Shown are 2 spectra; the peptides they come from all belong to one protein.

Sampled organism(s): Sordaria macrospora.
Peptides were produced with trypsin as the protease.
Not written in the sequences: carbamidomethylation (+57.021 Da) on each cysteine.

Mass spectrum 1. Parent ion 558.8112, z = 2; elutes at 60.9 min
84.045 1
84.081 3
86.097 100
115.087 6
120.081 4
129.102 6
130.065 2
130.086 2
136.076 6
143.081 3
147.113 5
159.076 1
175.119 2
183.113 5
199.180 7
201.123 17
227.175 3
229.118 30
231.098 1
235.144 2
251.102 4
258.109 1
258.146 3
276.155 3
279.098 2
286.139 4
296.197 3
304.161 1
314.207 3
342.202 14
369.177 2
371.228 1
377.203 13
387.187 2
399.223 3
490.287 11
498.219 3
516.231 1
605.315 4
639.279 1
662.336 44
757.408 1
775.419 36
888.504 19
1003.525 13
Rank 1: IDILGDITEK
Confidence in the match: confident
Also possible: nothing close
Peaks accounted for: 84.045 = imm. E-H2O, 84.081 = imm. K-NH3, 86.097 = imm. L/I, 129.102 = y1-H2O, 130.086 = y1-NH3, 147.113 = y1, 199.180 = int(IL-CO), 201.123 = a2, 227.175 = int(IL), 229.118 = b2, 231.098 = int(TE), 258.146 = y2-H2O, 276.155 = y2, 286.139 = int(LGD), 314.207 = a3, 342.202 = b3, 377.203 = y3, 387.187 = int(GDIT), 399.223 = int(DILG), 490.287 = y4, 605.315 = y5, 662.336 = y6, 757.408 = y7-H2O, 775.419 = y7, 888.504 = y8, 1003.525 = y9

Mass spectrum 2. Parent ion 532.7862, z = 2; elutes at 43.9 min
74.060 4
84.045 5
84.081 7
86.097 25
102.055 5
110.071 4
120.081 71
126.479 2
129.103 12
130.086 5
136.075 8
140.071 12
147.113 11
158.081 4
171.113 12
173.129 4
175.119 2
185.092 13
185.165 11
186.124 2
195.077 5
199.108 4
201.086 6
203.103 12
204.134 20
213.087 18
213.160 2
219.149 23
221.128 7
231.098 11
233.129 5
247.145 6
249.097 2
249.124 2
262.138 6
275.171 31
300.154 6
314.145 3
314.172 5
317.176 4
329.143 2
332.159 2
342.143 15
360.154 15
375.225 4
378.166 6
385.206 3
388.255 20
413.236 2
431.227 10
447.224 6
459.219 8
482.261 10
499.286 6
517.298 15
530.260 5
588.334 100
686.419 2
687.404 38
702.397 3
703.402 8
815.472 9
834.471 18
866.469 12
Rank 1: ETFVAEIAGK
Confidence in the match: confident
Also possible: nothing close
Peaks accounted for: 74.060 = imm. T, 84.045 = imm. E-H2O, 84.081 = imm. K-NH3, 86.097 = imm. L/I, 102.055 = a1, 120.081 = imm. F, 129.103 = y1-H2O, 130.086 = y1-NH3, 147.113 = y1, 171.113 = int(VA), 186.124 = y2-H2O, 201.086 = int(AE), 203.103 = a2, 204.134 = y2, 213.087 = b2-H2O, 219.149 = int(FV-CO), 221.128 = int(TF-CO), 231.098 = b2, 247.145 = int(FV), 249.124 = int(TF), 275.171 = y3, 300.154 = int(VAE), 314.172 = int(AEI), 360.154 = b3-H2O, 378.166 = b3, 385.206 = int(AEIA), 388.255 = y4, 413.236 = int(VAEI), 447.224 = int(FVAE), 459.219 = b4-H2O, 499.286 = y5-H2O, 517.298 = y5, 530.260 = b5-H2O, 588.334 = y6, 687.404 = y7, 834.471 = y8

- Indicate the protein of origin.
  Malate dehydrogenase (SMACR_07106, A0A8S8ZPP0).

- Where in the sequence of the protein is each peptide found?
  ETFVAEIAGK (156-165), IDILGDITEK (292-301).

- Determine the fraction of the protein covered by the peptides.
  20 of the 331 residues, or 6%.